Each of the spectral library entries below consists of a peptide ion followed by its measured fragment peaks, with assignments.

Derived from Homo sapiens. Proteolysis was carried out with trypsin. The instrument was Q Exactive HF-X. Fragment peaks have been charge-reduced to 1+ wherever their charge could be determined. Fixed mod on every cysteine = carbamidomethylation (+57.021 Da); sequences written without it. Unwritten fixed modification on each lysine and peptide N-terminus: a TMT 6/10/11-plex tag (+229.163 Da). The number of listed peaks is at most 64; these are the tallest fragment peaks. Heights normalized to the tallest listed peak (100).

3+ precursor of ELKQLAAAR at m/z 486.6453
101.071	3	Q immonium
110.071	13	?
112.087	8	R-NH3 immonium
115.087	6	?
116.071	10	?
120.081	4	?
136.076	4	?
156.114	3	?
157.134	3	?
158.093	19	y_1-NH3
173.150	4	?
175.119	80	y_1
186.153	5	?
188.160	5	?
214.264	10	?
229.130	6	y_2-NH3
230.171	54	whole tag
271.177	6	?
300.167	3	y_3-NH3
301.208	6	?
331.219	8	a_1
359.213	18	b_1
372.246	4	?
376.276	4	?
379.247	3	?
388.231	5	y_4
472.294	7	b_2
472.325	8	?
501.289	22	?
501.315	4	y_5
629.374	5	y_6
642.399	3	?
657.413	3	?
672.401	4	?
685.410	26	?
743.445	5	?
759.479	13	?
801.562	4	a_3
814.480	7	?
815.480	22	?
817.490	9	?
818.488	11	?
829.556	16	b_3
896.537	5	?
929.620	10	a_4
957.615	34	b_4
972.607	100	?
986.632	5	y_7
1042.704	9	a_5
1070.699	27	b_5
1099.718	10	y_8
1113.743	6	a_6
1130.662	3	?
1141.737	33	b_6
1143.671	18	?
1147.692	10	?
1149.686	11	?
1184.781	4	a_7
1212.776	13	b_7
1227.742	31	?
1285.779	6	?
1299.795	31	?
1301.801	79	?
1457.923	96	precursor
How sure: 0.99

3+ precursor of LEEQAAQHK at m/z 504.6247
101.071	15	Q immonium
102.055	10	E immonium
110.072	47	H immonium
112.087	6	?
115.087	5	?
136.076	22	?
141.103	7	?
155.082	6	?
155.126	4	?
156.123	4	?
158.093	4	?
167.082	6	?
169.098	6	?
173.150	5	?
175.119	18	?
176.160	4	?
186.153	4	?
188.160	5	?
195.077	7	?
215.140	4	?
221.104	4	?
230.171	100	whole tag
248.182	6	?
259.076	6	?
272.687	7	?
312.192	5	?
312.687	6	y_3-NH3++
313.245	5	?
330.271	6	?
343.255	7	b_1
376.277	66	y_1
386.261	4	?
447.314	16	?
448.244	4	?
472.296	17	b_2
473.330	11	?
487.310	4	?
501.279	7	?
513.336	35	y_2
544.367	12	?
573.346	4	a_3
601.342	17	b_3
601.388	13	?
624.367	6	y_3-NH3
657.381	4	?
667.364	5	?
670.366	6	?
701.407	4	a_4
729.400	22	b_4
791.395	3	?
800.438	14	b_5
871.474	5	b_6
896.461	13	?
949.545	5	?
977.540	5	?
985.548	5	?
1064.603	5	?
1090.584	6	?
1173.611	4	?
1186.600	6	?
1235.729	11	?
1356.875	6	?
1511.992	6	?
1858.205	4	?
How sure: 0.99

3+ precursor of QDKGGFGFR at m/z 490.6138
110.071	5	?
112.087	7	R-NH3 immonium
115.087	3	?
116.017	4	?
116.071	6	?
120.081	20	F immonium
133.043	14	?
136.076	13	?
158.093	10	y_1-NH3
173.150	5	?
175.119	45	y_1
176.160	5	?
186.153	4	?
188.160	5	?
214.176	4	?
214.183	5	?
214.190	4	?
214.783	6	?
230.171	69	whole tag
232.113	3	?
248.182	3	?
303.224	3	?
330.236	3	a_1
331.219	9	?
358.230	5	b_1
376.277	5	?
386.262	4	?
444.303	20	?
461.330	7	?
473.259	8	b_2
513.327	10	?
515.353	7	?
574.829	7	b_7++
575.335	9	b_7++ M+1
604.335	29	?
635.414	5	?
640.328	3	y_6
647.869	4	?
675.410	3	?
678.416	7	?
703.403	4	?
704.406	5	?
706.451	3	?
749.454	10	?
774.440	10	?
840.462	3	?
843.464	3	?
908.512	4	?
944.560	10	b_5
997.582	12	y_7
1026.585	7	?
1063.633	11	a_6
1091.635	4	b_6
1112.611	3	y_8
1139.667	10	?
1155.639	18	?
1158.647	7	?
1161.644	4	?
1240.725	8	?
1267.734	9	?
1296.748	7	?
1312.766	100	?
1425.850	5	?
1469.887	95	?
How sure: 0.99

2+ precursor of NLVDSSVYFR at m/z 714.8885
101.071	4	?
102.055	5	?
110.072	20	?
112.087	5	R-NH3 immonium
115.087	4	?
116.071	4	?
120.081	24	F immonium
136.076	36	Y immonium
155.082	3	?
158.093	11	y_1-NH3
159.092	4	?
173.150	9	?
175.119	43	y_1
176.160	5	?
186.153	6	?
188.160	8	?
190.098	7	?
226.119	8	?
230.171	100	whole tag
247.197	3	?
248.182	9	?
256.130	4	?
283.145	10	internal YF-CO
305.162	13	y_2-NH3
311.140	4	internal YF
316.219	8	a_1
322.188	4	y_2
344.214	29	b_1
349.245	7	?
371.157	3	?
376.277	25	?
377.240	16	?
420.282	5	?
429.303	10	a_2
448.277	23	?
457.298	17	b_2
468.225	8	y_3-NH3
473.329	5	?
489.361	11	?
517.299	6	?
528.372	5	a_3
546.383	3	?
556.368	13	b_3
571.341	4	?
574.357	7	?
592.261	4	?
602.352	48	?
671.394	18	b_4
758.385	29	y_6
758.429	4	b_5
827.448	11	b_6-H2O
845.460	16	b_6
873.413	7	y_7
900.466	4	?
916.535	3	a_7
926.516	4	b_7-H2O
944.529	8	b_7
972.481	5	y_8
1085.568	4	y_9
1199.613	4	?
1253.627	4	?
1270.643	14	?
1272.649	26	?
1428.772	33	precursor
How sure: 0.99

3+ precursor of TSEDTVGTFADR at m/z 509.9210
102.055	12	E immonium
110.072	33	?
112.087	12	R-NH3 immonium
115.087	9	?
116.017	14	?
116.071	11	?
120.081	31	F immonium
133.043	62	?
136.076	15	?
139.051	7	?
143.118	11	?
158.093	30	y_1-NH3
171.023	7	?
171.113	7	?
175.120	100	y_1
187.145	6	?
213.033	7	?
214.263	15	?
230.060	25	?
230.171	76	whole tag
243.135	7	?
248.182	14	?
258.055	8	?
272.122	12	?
287.196	9	?
288.066	9	?
300.156	12	?
306.702	8	?
316.061	24	?
328.199	15	?
331.219	9	b_1
333.087	15	?
345.226	68	?
357.695	16	?
361.184	11	y_3
368.140	6	?
369.124	10	?
376.277	23	?
386.150	8	?
387.134	20	?
404.161	10	?
418.252	8	b_2
438.267	7	?
456.260	6	?
473.330	7	?
474.269	50	?
500.777	8	?
501.291	15	?
508.252	10	y_4
547.294	15	b_3
570.324	7	?
587.353	92	?
648.311	12	y_6-H2O
662.321	49	b_4
666.322	32	y_6
686.420	19	?
743.444	53	?
745.359	15	b_5-H2O
763.370	21	b_5
858.471	21	?
859.473	23	?
1018.730	21	?
1101.645	10	?
1104.688	7	?
How sure: 0.99

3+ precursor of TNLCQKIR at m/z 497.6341
100.112	9	?
101.071	4	Q immonium
102.055	3	?
110.071	3	?
112.087	3	R-NH3 immonium
116.071	3	?
133.043	11	C(cam) immonium
156.114	2	?
158.093	5	y_1-NH3
173.150	4	?
175.119	34	y_1
176.160	2	?
186.154	4	?
188.160	3	?
214.863	5	?
229.167	3	?
230.171	51	whole tag
271.177	3	y_2-NH3
287.192	2	?
288.204	9	y_2
303.224	2	a_1
313.244	3	?
330.271	3	?
331.219	7	b_1
376.277	4	?
386.261	5	?
445.262	27	b_2
473.330	6	?
486.325	3	?
503.304	3	?
530.351	7	a_3
558.347	16	b_3
574.341	3	?
627.367	4	?
628.436	3	y_3-NH3
644.896	4	?
718.379	5	b_4
756.495	2	y_4-NH3
846.436	4	b_5
863.464	6	?
933.552	3	y_5
1006.562	3	?
1046.637	4	y_6
1106.609	3	?
1160.680	9	y_7
1163.630	4	?
1175.701	11	a_6
1176.640	10	?
1180.661	12	?
1182.653	10	?
1203.695	16	b_6
1261.728	10	?
1300.723	2	?
1318.748	15	?
1332.763	26	?
1335.773	75	?
1363.765	3	?
1399.886	5	?
1446.864	5	?
1472.869	3	?
1490.891	100	precursor
1702.993	3	?
1830.093	2	?
1859.113	3	?
How sure: 0.99